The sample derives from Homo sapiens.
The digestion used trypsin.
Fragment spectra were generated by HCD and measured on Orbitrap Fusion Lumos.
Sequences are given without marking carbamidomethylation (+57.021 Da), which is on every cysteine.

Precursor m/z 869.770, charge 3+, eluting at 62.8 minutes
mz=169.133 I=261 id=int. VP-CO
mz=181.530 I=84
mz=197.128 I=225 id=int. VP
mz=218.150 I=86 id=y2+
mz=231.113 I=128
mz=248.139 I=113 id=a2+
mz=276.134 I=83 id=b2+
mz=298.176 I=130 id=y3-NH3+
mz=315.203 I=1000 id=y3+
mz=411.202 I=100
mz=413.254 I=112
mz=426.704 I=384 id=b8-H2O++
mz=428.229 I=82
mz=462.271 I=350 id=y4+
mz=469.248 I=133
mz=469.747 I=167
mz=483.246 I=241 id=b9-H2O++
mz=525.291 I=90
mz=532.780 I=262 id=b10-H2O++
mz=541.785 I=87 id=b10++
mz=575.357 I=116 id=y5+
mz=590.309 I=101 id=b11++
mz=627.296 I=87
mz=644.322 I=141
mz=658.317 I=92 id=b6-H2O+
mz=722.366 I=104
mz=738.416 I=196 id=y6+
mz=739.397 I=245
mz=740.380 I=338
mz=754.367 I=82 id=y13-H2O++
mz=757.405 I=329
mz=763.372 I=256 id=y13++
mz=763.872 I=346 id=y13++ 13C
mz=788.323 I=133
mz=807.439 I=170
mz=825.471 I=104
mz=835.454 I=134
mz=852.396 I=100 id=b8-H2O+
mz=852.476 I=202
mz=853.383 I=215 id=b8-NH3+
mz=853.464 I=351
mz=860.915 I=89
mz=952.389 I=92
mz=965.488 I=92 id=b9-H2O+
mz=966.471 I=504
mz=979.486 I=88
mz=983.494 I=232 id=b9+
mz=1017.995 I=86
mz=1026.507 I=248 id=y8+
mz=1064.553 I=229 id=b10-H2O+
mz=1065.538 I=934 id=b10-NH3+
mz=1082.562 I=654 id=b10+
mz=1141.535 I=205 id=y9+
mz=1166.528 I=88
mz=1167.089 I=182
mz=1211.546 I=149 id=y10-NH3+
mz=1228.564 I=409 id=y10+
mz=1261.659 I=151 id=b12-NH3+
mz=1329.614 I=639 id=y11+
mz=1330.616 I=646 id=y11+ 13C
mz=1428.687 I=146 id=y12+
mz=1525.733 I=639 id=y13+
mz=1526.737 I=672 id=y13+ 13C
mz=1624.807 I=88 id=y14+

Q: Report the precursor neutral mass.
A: With 1.00728 as the proton mass, (m/z − 1.00728) × 3 = 2606.288 Da.

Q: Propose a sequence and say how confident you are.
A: QFASLEHGIVPVTSDCQYLFPAK
Estimated confidence: 99%

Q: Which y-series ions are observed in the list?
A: y2, y3, y4, y5, y6, y8, y9, y10, y11, y12, y13 and y14.

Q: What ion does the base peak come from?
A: The ion observed at m/z 315.203 is y3+. It represents the last 3 residues (PAK), charge 1+.

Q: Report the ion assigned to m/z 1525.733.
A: The signal at m/z 1525.733 corresponds to y13+, namely the last 13 residues (PVTSDCQYLFPAK), charge 1+.

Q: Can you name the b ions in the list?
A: b2, b9, b10 and b11.